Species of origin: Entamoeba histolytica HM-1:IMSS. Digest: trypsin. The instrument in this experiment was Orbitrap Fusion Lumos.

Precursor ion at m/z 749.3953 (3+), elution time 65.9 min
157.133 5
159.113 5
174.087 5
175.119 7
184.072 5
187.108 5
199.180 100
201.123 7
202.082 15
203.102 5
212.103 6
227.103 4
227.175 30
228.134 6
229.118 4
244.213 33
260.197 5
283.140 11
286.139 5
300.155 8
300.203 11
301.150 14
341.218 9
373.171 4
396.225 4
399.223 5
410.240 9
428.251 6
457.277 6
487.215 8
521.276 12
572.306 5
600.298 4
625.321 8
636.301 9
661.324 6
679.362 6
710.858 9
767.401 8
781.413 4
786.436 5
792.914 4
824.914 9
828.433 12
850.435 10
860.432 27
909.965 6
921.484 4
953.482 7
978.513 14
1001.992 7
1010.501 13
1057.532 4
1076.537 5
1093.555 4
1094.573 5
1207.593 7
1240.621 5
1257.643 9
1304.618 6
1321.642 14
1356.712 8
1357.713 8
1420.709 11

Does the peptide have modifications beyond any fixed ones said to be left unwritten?
Yes, namely oxidation on M18.

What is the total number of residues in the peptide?
20 residues in total.

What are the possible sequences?
LINSVADIVNNDKTIDNM[Oxidation]LK (confidence 99%)

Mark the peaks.
a2 199.180 | b2 227.175 | y15(2+) 860.432 | NS internal 202.082 | NSV internal 301.150 | y11 1321.642 | y18(2+) 1010.501 | y4 521.276 | y15-64(2+) 828.433 | NSV-18 internal 283.140 | y12 1420.709 | y7 850.435 | y11-64 1257.643 | y12(2+) 710.858 | b4-18 410.240 | y5 636.301 | y14(2+) 824.914 | b3 341.218 | y13(2+) 767.401 | ADI internal 300.155 | y12-64 isotope 1357.713 | y12-64 1356.712 | DI-28 internal 201.123 | y17(2+) 953.482 | y10 1207.593 | y18-17(2+) 1001.992 | IN internal 228.134 | y16(2+) 909.965 | y11(2+) 661.324 | y11-17 1304.618 | b4 428.251 | y4-64 457.277 | y2 260.197 | VAD internal 286.139 | VADI internal 399.223 | y9-17 1076.537 | y5-64 572.306 | SV internal 187.108 | NS-28 internal 174.087 | SV-28 internal 159.113 | NS-18 internal 184.072 | y7-64 786.436 | SVAD internal 373.171 | y9 1093.555 | y17-64(2+) 921.484 | y14-64(2+) 792.914 | DI internal 229.118

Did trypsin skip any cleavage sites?
1 missed: after K13.

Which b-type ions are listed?
b2, b3 and b4.

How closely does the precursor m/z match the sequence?
With a calculated m/z of 749.3947, the error comes to +0.7 ppm.